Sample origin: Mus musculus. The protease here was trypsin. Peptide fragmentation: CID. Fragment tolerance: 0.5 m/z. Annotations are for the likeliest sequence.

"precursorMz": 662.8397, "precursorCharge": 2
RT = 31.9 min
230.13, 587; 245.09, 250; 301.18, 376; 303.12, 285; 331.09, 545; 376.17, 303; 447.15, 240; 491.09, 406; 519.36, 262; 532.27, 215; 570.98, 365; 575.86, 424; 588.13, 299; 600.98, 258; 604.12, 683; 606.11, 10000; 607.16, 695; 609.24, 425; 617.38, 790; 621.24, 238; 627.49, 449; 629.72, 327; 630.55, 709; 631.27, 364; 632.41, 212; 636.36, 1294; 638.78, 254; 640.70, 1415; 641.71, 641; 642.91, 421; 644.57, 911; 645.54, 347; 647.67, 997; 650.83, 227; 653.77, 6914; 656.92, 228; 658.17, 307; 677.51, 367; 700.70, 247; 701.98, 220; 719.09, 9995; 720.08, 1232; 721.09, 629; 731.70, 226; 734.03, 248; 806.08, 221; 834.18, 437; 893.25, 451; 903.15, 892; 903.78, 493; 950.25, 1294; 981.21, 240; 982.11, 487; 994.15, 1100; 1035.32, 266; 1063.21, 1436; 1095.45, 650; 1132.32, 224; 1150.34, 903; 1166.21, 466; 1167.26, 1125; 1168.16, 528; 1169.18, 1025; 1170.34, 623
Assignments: y6 606.11, y8 +LD 834.18, y9 +C[+57.0215] 994.15, b1 +[+229.1629]-T 331.09, b2 +C[+57.0215] 491.09, b3 +L 604.12, b4 +D 719.09, b5 +S 806.08, b6 +S 893.25, b7 +G 950.25, b8 +I 1063.21, b9 +S 1150.34, y6-H2O 588.13, b9-H2O 1132.32, a1 303.12, precursor-H2O^2 653.77, y6 isotope 607.16, b4 isotope 720.08
Top hit: [+229.1629]-TC[+57.0215]LDSSGISR
Chance of being right: 99%
Formula: C50[13C]4H94N15[15N]O20S
Intensity explained: 62%
Backbone bonds with an ion: 9 of 9
Protein match: Protein kinase C-binding protein NELL1 (Nell1, Q2VWQ2)
Protein positions: 766-775
Neutral mass: 1323.665 Da
Residues whose order the peaks leave open: none